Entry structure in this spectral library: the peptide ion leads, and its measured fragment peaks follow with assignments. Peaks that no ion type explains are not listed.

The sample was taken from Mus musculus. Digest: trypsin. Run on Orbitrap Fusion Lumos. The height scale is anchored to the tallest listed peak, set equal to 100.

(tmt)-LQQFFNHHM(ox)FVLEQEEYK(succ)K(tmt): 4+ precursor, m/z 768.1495
(102.055,17) immonium E
(110.071,33) immonium H
(120.081,29) immonium F
(136.076,37) immonium Y
(230.170,100) intact tag
(240.098,14) internal EQ-18
(243.134,14) internal LE
(258.109,11) internal EQ
(343.254,11) b(1)
(376.276,92) y(1)
(476.907,19) b(9)^3
(525.929,28) b(10)^3
(558.952,12) b(11)^3
(572.809,14) b(7)^2
(599.372,18) b(3)
(604.387,71) y(2)
(641.339,39) b(8)^2
(714.857,57) b(9)^2
(746.442,12) b(4)
(788.391,53) b(10)^2
(837.925,64) b(11)^2
(878.482,15) y(4)-18
(894.468,20) b(12)^2
(896.493,33) y(4)
(958.988,23) b(13)^2
(1007.547,25) b(6)
(1025.533,15) y(5)
(1144.610,24) b(7)
Estimated confidence: high

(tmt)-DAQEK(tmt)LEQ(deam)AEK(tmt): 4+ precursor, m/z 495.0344
(102.055,13) immonium E
(173.092,4) internal Q(deam)A-28
(201.087,3) internal Q(deam)A
(215.139,3) internal LE-28
(230.170,65) intact tag
(241.082,8) internal EQ(deam)-18
(243.134,5) internal LE
(244.158,5) y(2)-18^2
(259.092,3) internal EQ(deam)
(345.197,9) b(1)
(376.276,48) y(1)
(388.239,5) a(2)
(416.234,20) b(2)
(487.308,18) y(2)-18
(505.318,36) y(2)
(506.794,4) b(5)-18^2
(507.288,8) b(5)-17^2
(515.800,100) b(5)^2
(544.293,22) b(3)
(558.345,16) y(3)-18
(563.831,3) b(6)-17^2
(572.343,33) b(6)^2
(576.355,32) y(3)
(600.392,3) internal EK(tmt)L
(636.864,31) b(7)^2
(652.894,4) y(7)^2
(673.335,8) b(4)
(687.388,14) y(4)-18
(701.385,19) b(8)^2
(705.398,17) y(4)
(736.904,4) b(9)^2
(816.431,3) y(5)-18
(834.440,7) y(5)
Estimated confidence: very high